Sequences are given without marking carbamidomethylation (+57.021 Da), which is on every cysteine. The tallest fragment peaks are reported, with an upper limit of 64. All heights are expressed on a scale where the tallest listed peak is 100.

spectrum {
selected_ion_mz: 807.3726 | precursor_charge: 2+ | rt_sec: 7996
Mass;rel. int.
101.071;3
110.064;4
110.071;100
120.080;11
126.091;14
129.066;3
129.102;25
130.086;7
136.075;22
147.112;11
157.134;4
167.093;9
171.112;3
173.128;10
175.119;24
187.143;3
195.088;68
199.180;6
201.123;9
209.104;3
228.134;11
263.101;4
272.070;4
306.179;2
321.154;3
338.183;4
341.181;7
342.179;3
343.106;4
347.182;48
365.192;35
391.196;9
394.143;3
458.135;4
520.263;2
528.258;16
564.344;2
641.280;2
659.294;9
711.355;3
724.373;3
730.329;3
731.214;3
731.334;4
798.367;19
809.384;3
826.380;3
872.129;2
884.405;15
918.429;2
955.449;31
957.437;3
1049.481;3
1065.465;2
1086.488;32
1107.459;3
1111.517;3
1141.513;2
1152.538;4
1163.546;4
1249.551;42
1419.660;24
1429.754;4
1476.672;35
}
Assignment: HGK(ac)YMACCLLYR
ID confidence: 95%
Chemical formula: C70H108N20O18S3; Precursor mass error: -0.4 ppm; Explained intensity: 76%; Bonds covered: 10 of 11; Order taken from the database: none
Ions assigned:
m/z 175.12: y1
m/z 338.18: y2
m/z 564.34: y4
m/z 724.37: y5
m/z 884.41: y6
m/z 955.45: y7
m/z 1086.49: y8
m/z 1249.55: y9
m/z 1419.66: y10
m/z 1476.67: y11
m/z 195.09: b2
m/z 365.19: b3
m/z 528.26: b4
m/z 659.29: b5
m/z 730.33: b6
m/z 321.15: y2-NH3
m/z 347.18: b3-H2O
m/z 641.28: b5-H2O
m/z 167.09: a2
m/z 798.37: precursor-H2O 2+
m/z 228.13: int. GK(ac)
m/z 391.20: int. GK(ac)Y
m/z 110.07: imm(H)
m/z 126.09: imm(K(ac)-NH3)
m/z 136.08: imm(Y)

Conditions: This sample is of Homo sapiens origin. Recorded for this sample: material: cell line; strain: OVCA433. Protein cleavage by trypsin. Note that fragmentation was by HCD.